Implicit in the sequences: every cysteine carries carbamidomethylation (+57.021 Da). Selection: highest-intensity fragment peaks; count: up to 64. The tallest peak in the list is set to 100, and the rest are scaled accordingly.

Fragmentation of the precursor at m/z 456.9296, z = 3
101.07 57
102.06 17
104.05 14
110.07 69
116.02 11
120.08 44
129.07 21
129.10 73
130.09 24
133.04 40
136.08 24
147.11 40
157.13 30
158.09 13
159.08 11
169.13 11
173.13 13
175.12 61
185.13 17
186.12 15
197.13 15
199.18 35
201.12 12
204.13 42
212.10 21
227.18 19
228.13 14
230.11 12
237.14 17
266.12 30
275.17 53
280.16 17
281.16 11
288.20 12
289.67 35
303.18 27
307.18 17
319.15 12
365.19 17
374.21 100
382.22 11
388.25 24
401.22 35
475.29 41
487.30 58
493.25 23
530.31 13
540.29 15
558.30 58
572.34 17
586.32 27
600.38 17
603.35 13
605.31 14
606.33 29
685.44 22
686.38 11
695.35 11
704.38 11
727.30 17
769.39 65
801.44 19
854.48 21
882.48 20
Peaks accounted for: 175.12 [y1], 303.18 [y3], 374.21 [y4], 487.30 [y5], 600.38 [y6], 558.30 [b5], 769.39 [b7], 882.48 [b8], 158.09 [y1-NH3], 120.08 [b2-NH3^2], 540.29 [b5-H2O], 530.31 [a5], 854.48 [a8], 101.07 [Imm-Q]
Match: RVQSSPNLLAAGR
Reliability: 99%
Modified residues: none | Theoretical neutral mass: 1367.7633 Da | Matched intensity: 33% | Backbone bonds with an ion: 6 of 12 | Protein match: Sorbin and SH3 domain-containing protein 2 (Sorbs2, Q3UTJ2) | Protein positions: 24-36 | Measured neutral mass: 1367.767 Da

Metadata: Species sampled: Mus musculus. Sample details: material: whole brain lysate immunoprecipitate; treatment: control IgG IP; extract: gel plug in-gel tryptic digest. Proteins were proteolysed with trypsin. Mass spectrometer used: Q Exactive Plus.